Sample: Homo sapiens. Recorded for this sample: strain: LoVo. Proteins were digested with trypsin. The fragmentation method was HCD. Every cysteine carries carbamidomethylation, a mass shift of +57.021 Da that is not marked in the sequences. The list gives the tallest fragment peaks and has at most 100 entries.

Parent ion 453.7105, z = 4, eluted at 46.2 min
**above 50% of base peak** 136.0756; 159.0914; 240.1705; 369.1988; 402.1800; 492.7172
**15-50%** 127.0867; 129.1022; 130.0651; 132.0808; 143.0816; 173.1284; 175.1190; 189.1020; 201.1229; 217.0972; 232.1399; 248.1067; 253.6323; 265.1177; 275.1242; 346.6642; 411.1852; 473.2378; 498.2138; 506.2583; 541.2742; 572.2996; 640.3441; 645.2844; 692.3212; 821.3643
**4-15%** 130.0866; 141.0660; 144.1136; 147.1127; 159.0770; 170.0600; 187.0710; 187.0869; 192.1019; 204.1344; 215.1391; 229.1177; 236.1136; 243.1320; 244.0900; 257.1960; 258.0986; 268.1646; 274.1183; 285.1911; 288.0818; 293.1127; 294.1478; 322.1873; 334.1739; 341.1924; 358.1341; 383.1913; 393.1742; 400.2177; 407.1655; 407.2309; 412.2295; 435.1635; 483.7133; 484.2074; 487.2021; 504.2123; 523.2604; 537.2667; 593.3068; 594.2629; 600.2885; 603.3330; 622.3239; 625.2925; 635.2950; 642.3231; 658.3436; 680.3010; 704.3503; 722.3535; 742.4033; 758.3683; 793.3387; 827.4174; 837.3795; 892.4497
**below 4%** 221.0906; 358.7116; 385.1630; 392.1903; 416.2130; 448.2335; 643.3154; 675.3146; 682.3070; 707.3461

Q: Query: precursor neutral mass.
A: 1810.813 Da, calculated as (m/z − 1.00728) × 4.

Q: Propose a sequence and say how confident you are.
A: (carb)-KIDQNWYEGEHHGR
Confidence: 0.99

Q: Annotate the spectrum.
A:
y1 +R 175.1190
y2 +G 232.1399
y3 +H 369.1988
y4 +H 506.2583
y4(2+) 253.6323
y5 +E 635.2950
y6 +G 692.3212
y6(2+) 346.6642
y7 +E 821.3643
y7(2+) 411.1852
y8(2+) +Y 492.7172
b2 +(carb)-KI 285.1911
b3 +D 400.2177
b5 +QN 642.3231
y7-H2O(2+) 402.1800
y8-H2O(2+) 483.7133
y8-NH3(2+) 484.2074
b2-NH3 268.1646
b3-NH3 383.1913
b3-NH3(2+) 192.1019
b5-NH3 625.2925
a1 144.1136
a2 257.1960
int(EG-CO) 159.0770
int(EG) 187.0710
int(ID-CO) 201.1229
int(ID) 229.1177
int(DQ) 244.0900
int(YE-CO) 265.1177
int(HH) 275.1242
int(YE) 293.1127
int(DQN) 358.1341
Y immonium 136.0756
W immonium 159.0914

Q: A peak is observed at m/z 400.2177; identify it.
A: The m/z 400.2177 peak is b3, meaning the first 3 residues (KID), charge 1+.

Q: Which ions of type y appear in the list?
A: y1, y2, y3, y4, y5, y6, y7 and y8.

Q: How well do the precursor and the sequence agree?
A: Calculation gives m/z 453.7107, hence an error of -0.4 ppm.